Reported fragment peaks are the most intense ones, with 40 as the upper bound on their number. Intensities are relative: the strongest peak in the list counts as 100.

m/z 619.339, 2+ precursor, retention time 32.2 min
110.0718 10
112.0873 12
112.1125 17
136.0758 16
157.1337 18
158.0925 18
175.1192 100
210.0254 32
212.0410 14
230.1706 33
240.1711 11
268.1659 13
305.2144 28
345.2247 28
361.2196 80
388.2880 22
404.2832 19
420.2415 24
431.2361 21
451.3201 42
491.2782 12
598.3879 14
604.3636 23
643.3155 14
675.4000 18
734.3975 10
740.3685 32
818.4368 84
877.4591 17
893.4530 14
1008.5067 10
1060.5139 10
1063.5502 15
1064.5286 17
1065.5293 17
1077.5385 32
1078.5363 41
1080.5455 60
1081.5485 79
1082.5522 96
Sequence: (+304.21)-DALASDSVR (0.99)
Chemical formula: C45[13C]7H89N13[15N]2O19; Theoretical neutral mass: 1236.6635 Da; Intensity explained: 37%; Bond coverage: 6 of 8; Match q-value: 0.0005
Fragment assignments: 112.0873 = R-NH3 immonium, 158.0925 = y1-NH3, 175.1192 = y1, 305.2144 = intact tag, 361.2196 = y3, 420.2415 = b1, 491.2782 = b2, 604.3636 = b3, 675.4000 = b4, 818.4368 = y8, 877.4591 = b6, 1063.5502 = b8

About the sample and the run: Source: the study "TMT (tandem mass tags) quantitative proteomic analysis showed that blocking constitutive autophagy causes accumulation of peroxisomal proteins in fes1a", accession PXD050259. Sample species: Arabidopsis thaliana. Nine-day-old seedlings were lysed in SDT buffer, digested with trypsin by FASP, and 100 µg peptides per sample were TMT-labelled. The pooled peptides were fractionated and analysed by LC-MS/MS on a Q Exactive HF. Conditions of this sample: material: seedlings; medium: MS solid medium. The proteins underwent trypsin digestion. The fragmentation method was HCD, and the measurements were made on Q Exactive HF.